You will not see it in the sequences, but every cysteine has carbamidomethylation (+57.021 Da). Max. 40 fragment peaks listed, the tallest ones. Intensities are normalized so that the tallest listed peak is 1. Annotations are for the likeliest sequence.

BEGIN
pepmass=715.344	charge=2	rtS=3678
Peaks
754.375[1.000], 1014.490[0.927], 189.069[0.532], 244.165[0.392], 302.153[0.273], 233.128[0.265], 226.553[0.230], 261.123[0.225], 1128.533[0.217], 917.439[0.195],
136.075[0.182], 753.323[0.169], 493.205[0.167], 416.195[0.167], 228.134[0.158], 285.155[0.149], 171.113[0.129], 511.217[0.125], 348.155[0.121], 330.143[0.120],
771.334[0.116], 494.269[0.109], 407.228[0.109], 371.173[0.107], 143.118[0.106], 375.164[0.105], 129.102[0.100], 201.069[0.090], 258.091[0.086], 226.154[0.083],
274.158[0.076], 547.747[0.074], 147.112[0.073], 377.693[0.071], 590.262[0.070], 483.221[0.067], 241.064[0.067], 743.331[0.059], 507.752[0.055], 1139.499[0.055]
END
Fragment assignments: 129.102: y1-H2O | 136.075: Imm-Y | 143.118: int(GI-CO) | 147.112: y1 | 171.113: int(GI) | 189.069: b2 | 226.154: y2-H2O | 228.134: int(IN) | 233.128: int(PY-CO) | 244.165: y2 | 261.123: int(PY) | 274.158: a3 | 285.155: int(GIN) | 302.153: b3 | 330.143: int(PYS-H2O) | 348.155: int(PYS) | 375.164: int(NPY) | 377.693: y6²⁺ | 407.228: y3 | 416.195: b4 | 507.752: y8²⁺ | 511.217: int(YPYS) | 754.375: y6 | 771.334: int(PYPYSY) | 917.439: y7 | 1014.490: y8 | 1128.533: y9
Plausible peptides:
#1 MGINPYPYSYPK - 0.99
PTMs: none
Elemental formula: C68H96N14O18S
Explained intensity: 82%
Bond coverage: 8 of 11
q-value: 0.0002
Protein match: Lysine--tRNA ligase (lysS, H9UDF1)
Protein positions: 19-30
Neutral mass: 1428.673 Da

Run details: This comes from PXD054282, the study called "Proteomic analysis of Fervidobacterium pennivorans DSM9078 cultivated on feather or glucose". Source organism: Fervidobacterium pennivorans DSM 9078. Recorded for this sample: strain: DSM 9078; genome: CP003260. The peptides come from proteins digested with trypsin. The instrument used was Orbitrap Exploris 480.